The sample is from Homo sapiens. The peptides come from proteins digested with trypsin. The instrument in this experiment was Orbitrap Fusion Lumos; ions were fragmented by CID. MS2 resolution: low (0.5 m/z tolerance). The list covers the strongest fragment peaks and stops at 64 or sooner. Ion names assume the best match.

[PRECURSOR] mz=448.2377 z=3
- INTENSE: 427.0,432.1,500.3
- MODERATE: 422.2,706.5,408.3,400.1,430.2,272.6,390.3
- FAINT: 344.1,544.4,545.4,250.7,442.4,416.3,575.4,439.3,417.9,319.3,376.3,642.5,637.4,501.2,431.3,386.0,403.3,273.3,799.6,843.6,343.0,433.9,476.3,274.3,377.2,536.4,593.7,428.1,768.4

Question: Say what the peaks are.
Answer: 403.3 -> y3 +MPR | 500.3 -> y4 +P | 250.7 -> y4++ | 637.4 -> y5 +H | 319.3 -> y5++ | 476.3 -> b2 +(tmt)-M(ox)V | 575.4 -> b3 +V | 706.5 -> b4 +M | 422.2 -> b5++ +H | 501.2 -> y4 isotope

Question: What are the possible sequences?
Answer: (tmt)-M(ox)VVMHPMPR (0.99)